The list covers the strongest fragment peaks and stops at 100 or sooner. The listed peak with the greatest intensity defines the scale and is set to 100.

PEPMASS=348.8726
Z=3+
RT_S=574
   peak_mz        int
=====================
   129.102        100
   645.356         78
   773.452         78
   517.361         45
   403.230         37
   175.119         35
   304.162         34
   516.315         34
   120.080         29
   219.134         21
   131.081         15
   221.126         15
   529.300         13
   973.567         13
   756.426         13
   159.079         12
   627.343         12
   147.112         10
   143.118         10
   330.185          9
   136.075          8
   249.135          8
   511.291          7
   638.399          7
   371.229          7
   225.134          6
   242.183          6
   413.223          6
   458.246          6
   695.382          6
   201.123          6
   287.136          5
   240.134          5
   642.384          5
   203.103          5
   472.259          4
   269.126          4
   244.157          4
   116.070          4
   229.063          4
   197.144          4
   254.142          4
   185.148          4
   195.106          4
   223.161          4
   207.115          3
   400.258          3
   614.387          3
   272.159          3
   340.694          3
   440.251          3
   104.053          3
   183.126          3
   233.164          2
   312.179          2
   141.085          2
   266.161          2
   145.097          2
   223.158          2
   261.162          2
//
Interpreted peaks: a2 (131.081), b2 (159.079), y1 (175.119), internal SI (201.123), b3 (272.159), y2-NH3 (287.136), y2 (304.162), b7++ (371.229), b4 (400.258), y3 (403.230), b5-H2O (511.291), y4 (516.315), b5 (529.300), a6 (614.387), y5-H2O (627.343), b6 (642.384), y5 (645.356), y6-NH3 (756.426), y6 (773.452), y8 (973.567)
Top candidate: ASIKEIVER
Confidence: very strong
Share of listed intensity explained: 53% | Bonds covered: 8 of 8 | Neutral mass: 1043.596 Da | Residues whose order the peaks leave open: none

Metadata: The proteins were cleaved with trypsin.